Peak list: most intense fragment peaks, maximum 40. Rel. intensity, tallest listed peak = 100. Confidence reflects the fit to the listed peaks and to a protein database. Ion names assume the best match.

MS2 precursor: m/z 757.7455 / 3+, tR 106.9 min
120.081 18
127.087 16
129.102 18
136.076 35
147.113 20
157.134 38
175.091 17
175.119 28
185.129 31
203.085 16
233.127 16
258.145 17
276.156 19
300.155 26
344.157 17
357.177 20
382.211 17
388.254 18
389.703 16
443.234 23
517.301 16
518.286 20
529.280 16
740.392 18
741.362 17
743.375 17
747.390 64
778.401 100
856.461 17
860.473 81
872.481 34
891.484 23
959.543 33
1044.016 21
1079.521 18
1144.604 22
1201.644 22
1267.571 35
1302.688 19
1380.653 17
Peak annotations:
ion	m/z
y1-18	129.102
y1	147.113
a2	175.091
b2	203.085
DIA internal	300.155
TGGQ internal	344.157
LQD internal	357.177
y4	388.254
y5	517.301
b7	743.375
y7	747.390
b8	856.461
y8	860.473
y9	959.543
y12	1201.644
y13	1302.688
Putative peptide: AMLQDIAILTGGQVITEEAGLK
Confidence: 0.99
Other contenders: none found
Molecular formula: C99H171N25O33S | Mass error: -2.0 ppm | Share of listed intensity explained: 41% | Bond coverage: 11 of 21 | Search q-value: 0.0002 | Order taken from the database: A1-M2, L3-A7, G11-Q13, T16-E17, A19-L21

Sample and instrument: Sample from Moorella thermoacetica ATCC 39073. Sample details: strain: ATCC 39073. Enzyme used for proteolysis: trypsin. Acquisition: HCD on Orbitrap Fusion Lumos.